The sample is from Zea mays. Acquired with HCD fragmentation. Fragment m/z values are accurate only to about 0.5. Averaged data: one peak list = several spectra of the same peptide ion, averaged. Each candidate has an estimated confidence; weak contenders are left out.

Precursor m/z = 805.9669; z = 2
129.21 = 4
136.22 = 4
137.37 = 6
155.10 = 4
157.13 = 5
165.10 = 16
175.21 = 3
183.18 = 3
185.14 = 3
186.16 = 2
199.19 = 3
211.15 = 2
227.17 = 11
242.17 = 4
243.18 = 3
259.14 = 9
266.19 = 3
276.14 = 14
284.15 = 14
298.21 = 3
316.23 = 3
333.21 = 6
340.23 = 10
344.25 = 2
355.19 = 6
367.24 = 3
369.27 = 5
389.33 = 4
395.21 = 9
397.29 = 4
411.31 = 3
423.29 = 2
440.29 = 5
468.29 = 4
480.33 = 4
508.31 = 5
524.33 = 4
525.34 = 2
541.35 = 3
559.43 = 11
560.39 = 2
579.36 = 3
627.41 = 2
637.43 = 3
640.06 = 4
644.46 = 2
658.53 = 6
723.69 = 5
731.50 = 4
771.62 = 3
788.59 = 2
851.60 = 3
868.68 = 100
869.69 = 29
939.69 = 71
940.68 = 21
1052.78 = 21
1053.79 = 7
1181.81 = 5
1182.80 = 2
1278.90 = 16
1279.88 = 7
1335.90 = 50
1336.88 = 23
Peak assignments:
157.13: y1-H2O
175.21: y1
259.14: b2-NH3 or y2-NH3
276.14: b2 or y2
316.23: b3-NH3
333.21: b3
389.33: y3
541.35: b5-H2O
559.43: y5 or b5
640.06: y12++
644.46: a6
658.53: y6
771.62: y7
851.60: y8-NH3
868.68: y8
869.69: y8 isotope
939.69: y9
940.68: y9 isotope
1052.78: y10
1053.79: y10 isotope
1181.81: y11
1182.80: y11 isotope
1278.90: y12
1279.88: y12 isotope
1335.90: y13
1336.88: y13 isotope
Peptide candidates:
#1 FQGPEIAPIVGILTR (prob. 99%)
Chemical formula: C75H123N19O20
Calculated monoisotopic mass: 1609.9192 Da
Share of listed intensity explained: 71%
Backbone bonds with an ion: 10 of 14
Order taken from the database: F1-Q2, V10-I12, L13-T14